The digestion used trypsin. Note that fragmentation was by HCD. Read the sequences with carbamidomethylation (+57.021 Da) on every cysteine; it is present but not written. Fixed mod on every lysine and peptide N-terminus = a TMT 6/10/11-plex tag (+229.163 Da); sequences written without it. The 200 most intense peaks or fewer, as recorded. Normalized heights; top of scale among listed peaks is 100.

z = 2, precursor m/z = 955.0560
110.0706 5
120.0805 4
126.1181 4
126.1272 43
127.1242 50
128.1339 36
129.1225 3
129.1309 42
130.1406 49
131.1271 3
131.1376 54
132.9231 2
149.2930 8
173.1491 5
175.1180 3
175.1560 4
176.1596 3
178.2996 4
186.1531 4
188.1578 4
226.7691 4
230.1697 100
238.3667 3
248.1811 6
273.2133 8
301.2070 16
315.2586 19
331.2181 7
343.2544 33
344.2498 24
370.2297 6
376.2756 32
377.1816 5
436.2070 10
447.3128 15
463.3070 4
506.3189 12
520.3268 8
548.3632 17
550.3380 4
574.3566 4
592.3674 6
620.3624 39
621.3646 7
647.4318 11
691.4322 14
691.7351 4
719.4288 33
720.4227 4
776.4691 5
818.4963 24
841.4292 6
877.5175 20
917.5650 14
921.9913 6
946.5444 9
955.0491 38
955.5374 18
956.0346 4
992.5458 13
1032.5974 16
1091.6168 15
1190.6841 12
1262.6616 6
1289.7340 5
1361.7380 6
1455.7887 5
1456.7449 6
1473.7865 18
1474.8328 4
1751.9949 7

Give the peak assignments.
reporter ion 126.1181
reporter ion 126.1272
reporter ion 127.1242
reporter ion 128.1339
reporter ion 129.1309
reporter ion 130.1406
reporter ion 131.1376
tag ion 230.1697
a1 315.2586
b1 343.2544
y1 376.2756
int YNV 377.1816
y2 447.3128
b2 506.3189
y3 548.3632
a3 592.3674
b3 620.3624
b3 isotope 621.3646
y4 647.4318
a4 691.4322
b4 719.4288
y5 776.4691
b5 818.4963
y6 877.5175
b6 917.5650
parent-NH3^2+ 946.5444
parent^2+ 955.0491
y7 992.5458
b7 1032.5974
y8 1091.6168
y9 1190.6841
y10 1289.7340
b10 1361.7380

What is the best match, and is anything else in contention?
LYNVVVDTEVTAK (0.99)

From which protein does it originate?
Structural maintenance of chromosomes protein 2 (Smc2, Q8CG48, Mus musculus), residues 549 to 561.

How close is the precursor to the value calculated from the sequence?
Using the theoretical m/z of 955.0560, one obtains an error of 0.0 ppm.